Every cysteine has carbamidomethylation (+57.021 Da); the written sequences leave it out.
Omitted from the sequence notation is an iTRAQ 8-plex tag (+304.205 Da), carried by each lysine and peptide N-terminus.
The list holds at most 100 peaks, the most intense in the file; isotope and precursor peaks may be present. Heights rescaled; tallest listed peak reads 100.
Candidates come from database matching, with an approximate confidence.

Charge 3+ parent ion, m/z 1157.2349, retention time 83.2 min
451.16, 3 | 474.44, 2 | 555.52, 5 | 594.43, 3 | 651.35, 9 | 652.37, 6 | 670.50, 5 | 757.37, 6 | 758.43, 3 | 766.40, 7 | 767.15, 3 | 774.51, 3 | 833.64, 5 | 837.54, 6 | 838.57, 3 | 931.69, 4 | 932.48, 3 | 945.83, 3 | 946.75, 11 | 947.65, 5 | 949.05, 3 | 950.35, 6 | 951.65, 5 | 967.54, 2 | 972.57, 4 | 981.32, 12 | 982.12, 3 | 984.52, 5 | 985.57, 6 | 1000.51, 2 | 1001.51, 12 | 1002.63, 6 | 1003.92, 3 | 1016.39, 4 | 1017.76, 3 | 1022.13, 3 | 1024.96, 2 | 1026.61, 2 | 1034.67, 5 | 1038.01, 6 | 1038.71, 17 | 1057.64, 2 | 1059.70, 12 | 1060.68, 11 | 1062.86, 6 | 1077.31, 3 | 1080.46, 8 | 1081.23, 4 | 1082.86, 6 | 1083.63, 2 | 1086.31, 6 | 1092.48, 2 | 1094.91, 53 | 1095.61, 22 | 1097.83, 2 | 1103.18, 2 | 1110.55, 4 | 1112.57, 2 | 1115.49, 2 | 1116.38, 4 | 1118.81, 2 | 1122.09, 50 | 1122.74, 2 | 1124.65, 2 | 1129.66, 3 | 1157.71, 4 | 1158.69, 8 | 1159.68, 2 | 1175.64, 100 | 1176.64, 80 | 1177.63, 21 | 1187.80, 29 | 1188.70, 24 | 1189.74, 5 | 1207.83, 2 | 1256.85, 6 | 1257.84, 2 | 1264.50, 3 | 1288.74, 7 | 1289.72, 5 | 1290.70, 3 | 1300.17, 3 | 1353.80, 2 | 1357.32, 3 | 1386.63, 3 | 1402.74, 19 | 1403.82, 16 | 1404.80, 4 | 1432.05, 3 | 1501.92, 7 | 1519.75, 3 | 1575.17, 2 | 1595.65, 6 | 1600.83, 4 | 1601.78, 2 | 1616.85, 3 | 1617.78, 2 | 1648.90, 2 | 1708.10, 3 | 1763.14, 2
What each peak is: 651.35: y5, 766.40: y6 +D, 837.54: y7 +A, 1175.64: y10 +PQL, 1288.74: y11 +I, 1402.74: y12 +N, 1501.92: y13 +V, 555.52: b2 +HL, 670.50: b3 +D, 946.75: b5 +YL, 1059.70: b6 +I, 1034.67: b14(2+), 1187.80: b7 or b17-H2O(2+), 838.57: y7 M+1, 947.65: b5 M+1, 1176.64: y10 M+1, 1289.72: y11 M+1, 1403.82: y12 M+1
Peptide call: HLDYLIQCTNEM(+31.99)NVNIPQLADSLFER (85%); or another sequence or form (15%)
Intensity explained: 41% | Backbone bonds with an ion: 11 of 25 | Residues the ladder does not order: H1-L2, Y4-L5, Q7-N13, P17-L19, S22-R26

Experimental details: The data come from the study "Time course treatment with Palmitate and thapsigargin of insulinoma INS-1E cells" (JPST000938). Source species: Rattus rattus. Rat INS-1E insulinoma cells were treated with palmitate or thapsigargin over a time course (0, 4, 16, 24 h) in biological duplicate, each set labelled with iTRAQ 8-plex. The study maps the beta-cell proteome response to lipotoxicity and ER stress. Sample details: material: INS-1E insulinoma cells; strain: INS-1E. The digestion used trypsin. The fragmentation method was CID, and the measurements were made on LTQ Orbitrap Velos. MS2 resolution: low (0.5 m/z tolerance).